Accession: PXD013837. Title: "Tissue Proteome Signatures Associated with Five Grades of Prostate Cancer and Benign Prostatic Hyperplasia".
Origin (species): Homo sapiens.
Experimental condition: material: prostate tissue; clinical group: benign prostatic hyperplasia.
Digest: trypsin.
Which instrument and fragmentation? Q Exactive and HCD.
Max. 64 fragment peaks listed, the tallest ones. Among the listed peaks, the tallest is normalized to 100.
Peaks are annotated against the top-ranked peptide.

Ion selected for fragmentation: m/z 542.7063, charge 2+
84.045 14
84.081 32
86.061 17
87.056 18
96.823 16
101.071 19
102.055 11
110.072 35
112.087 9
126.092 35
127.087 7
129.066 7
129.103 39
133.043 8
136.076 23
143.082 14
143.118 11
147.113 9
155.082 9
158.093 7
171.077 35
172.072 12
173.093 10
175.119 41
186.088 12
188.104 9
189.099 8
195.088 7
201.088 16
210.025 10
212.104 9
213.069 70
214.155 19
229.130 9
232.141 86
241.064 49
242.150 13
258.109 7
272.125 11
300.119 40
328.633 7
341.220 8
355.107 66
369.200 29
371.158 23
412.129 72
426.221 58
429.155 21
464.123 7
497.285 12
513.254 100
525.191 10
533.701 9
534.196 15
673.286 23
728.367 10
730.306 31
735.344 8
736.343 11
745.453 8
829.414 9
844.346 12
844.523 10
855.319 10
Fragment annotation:
  175.12 y1 +R
  232.14 y2 +G
  369.20 y3 +H
  426.22 y4 +G
  513.25 y5 +S
  673.29 y6 +C(cam)
  730.31 y7 +G
  844.35 y8 +N
  241.06 b2 +C(pyrocam)P
  355.11 b3 +N
  412.13 b4 +G
  158.09 y1-NH3
  328.63 y6-NH3^2
  213.07 a2
  533.70 parent-H2O^2
  534.20 parent-NH3^2
  172.07 internal-NG
  195.09 internal-GH
  212.10 internal-PN
  429.16 internal-PNGC(cam)
  87.06 imm N
  110.07 imm H
  112.09 imm R-NH3
  133.04 imm C(cam)
Rank 1: C(pyrocam)PNGC(cam)SGHGR
Match probability: 0.75
Runners-up: none found
Measured neutral mass: 1083.398 Da